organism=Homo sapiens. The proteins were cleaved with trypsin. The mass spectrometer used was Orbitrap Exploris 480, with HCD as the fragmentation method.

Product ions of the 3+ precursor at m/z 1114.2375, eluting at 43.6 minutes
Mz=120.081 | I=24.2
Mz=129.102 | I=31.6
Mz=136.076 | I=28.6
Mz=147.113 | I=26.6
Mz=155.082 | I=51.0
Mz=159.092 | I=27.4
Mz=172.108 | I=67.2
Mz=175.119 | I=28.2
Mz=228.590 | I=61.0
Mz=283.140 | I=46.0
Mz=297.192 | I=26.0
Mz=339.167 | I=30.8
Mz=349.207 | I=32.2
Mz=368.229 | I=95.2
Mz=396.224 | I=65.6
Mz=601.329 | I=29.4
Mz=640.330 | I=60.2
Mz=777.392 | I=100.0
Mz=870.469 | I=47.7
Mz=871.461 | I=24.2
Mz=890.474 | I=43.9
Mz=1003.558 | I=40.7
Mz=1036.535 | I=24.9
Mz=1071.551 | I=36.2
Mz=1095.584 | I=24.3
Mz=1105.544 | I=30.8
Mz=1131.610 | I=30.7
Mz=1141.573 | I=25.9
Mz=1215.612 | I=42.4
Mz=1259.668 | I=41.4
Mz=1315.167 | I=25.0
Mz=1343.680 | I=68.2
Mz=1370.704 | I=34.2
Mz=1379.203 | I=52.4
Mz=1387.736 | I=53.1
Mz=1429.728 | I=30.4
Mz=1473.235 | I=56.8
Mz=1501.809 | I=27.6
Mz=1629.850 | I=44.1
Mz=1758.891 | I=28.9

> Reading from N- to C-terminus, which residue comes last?
Lysine, K.

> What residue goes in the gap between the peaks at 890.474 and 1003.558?
Between the peaks lies a gap of 113.084, matching leucine or isoleucine (L/I), for which the residue mass is 113.084.

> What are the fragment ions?
147.11	y1 +K
349.21	y3 +TT
640.33	y5 +YQ
777.39	y6 +H
890.47	y7 +L
1003.56	y8 +L
1131.61	y9 +Q
1259.67	y10 +Q
1387.74	y11 +Q
1629.85	y13 +EI
1758.89	y14 +E
1036.54	y17++ +AEL
1315.17	y22++
1343.68	y23++ +G
1379.20	y24++ +A
1429.73	y25++ +T
1473.24	y26++ +S
1071.55	y29+++ +PGL
283.14	b4
396.22	b5 +L
129.10	y1-H2O
1370.70	y11-NH3
368.23	a5
155.08	int. GP
136.08	Imm-Y

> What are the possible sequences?
AGPGLSTAGSLDLEAELEEIQQQLLHYQTTK
Confidence in the match: almost certain